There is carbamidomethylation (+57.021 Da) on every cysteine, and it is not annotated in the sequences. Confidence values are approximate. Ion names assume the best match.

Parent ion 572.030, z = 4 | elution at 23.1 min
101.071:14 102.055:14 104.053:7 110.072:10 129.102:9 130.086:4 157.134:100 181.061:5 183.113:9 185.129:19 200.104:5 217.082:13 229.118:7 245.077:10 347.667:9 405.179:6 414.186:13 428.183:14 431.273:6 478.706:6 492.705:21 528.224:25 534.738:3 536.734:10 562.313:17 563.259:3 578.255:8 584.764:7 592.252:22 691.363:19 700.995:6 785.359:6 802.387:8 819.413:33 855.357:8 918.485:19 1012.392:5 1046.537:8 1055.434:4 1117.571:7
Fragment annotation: y3 431.273 | y4 562.313 | y5 691.363 | y6 819.413 | y7 918.485 | y8 1046.537 | y9 1117.571 | y17+++ 700.995 | b2 185.129 | b10++ 584.764 | y1-H2O 129.102 | y1-NH3 130.086 | y6-NH3 802.387 | a2 157.134 | internal AQ 200.104 | internal DE-CO 217.082 | internal LD 229.118 | internal DE 245.077 | imm Q 101.071 | imm E 102.055 | imm M 104.053 | imm H 110.072
Candidate peptides:
1. ALDEETRSHEAQVQEMRQK [0.90]
Modified residues: none; Chemical formula: C92H153N31O35S; Calculated mass: 2284.0866 Da; Intensity explained: 66%; Cleavages seen: 8 of 18; From protein: Myosin-11 (Myh11, O08638); Location: 1182-1200; Protein's organism: Mus musculus; Observed mass: 2284.091 Da

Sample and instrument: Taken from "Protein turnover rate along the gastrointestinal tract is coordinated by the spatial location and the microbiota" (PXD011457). The specimen is from Mus musculus. Experimental condition: treatment: germ-free. Digest: trypsin. Ion dissociation was performed by HCD.